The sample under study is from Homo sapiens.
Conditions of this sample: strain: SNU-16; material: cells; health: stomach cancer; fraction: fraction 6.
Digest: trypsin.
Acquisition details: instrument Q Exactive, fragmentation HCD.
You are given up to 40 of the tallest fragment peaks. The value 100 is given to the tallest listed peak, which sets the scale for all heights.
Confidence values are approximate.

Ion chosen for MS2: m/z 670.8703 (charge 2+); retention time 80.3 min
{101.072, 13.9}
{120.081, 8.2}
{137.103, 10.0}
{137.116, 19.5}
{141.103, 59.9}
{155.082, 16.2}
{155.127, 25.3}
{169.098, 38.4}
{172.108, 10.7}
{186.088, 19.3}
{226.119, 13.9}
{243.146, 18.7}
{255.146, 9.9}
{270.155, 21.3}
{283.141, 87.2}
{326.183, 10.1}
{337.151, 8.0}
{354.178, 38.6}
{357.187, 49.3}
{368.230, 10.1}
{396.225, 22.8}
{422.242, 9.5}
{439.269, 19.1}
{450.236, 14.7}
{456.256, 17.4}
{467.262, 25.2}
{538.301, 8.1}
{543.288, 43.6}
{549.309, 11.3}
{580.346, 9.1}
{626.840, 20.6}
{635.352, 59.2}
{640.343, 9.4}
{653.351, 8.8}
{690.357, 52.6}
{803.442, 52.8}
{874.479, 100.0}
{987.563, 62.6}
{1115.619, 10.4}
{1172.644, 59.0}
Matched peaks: 874.479 (y8) | 283.141 (int PGQ) | 987.563 (y9) | 141.103 (a2) | 635.352 (y12++) | 1172.644 (y11) | 803.442 (y7) | 690.357 (y6) | 357.187 (y3) | 543.288 (y5) | 354.178 (b4) | 169.098 (b2) | 155.127 (y1) | 467.262 (b5) | 396.225 (int PGQL) | 270.155 (y2) | 626.840 (y12-NH3++) | 137.116 (y1-H2O) | 186.088 (int GQ) | 439.269 (a5) | 456.256 (y4) | 155.082 (int PG) | 450.236 (b5-NH3) | 226.119 (b3) | 101.072 (immonium Q) | 549.309 (y10-H2O++) | 1115.619 (y10) | 326.183 (a4) | 580.346 (int PGQLAL) | 120.081 (immonium F) | 538.301 (b6) | 337.151 (b4-NH3)
Putative IDs:
1. APGQLALFSVSDK(+8.01) | 0.99
Molecular formula: C54[13C]6H97N13[15N]2O19 | Theoretical neutral mass: 1339.7227 Da | Explained intensity: 92% | Cleavages seen: 12 of 12 | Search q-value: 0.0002 | Taxon: Homo sapiens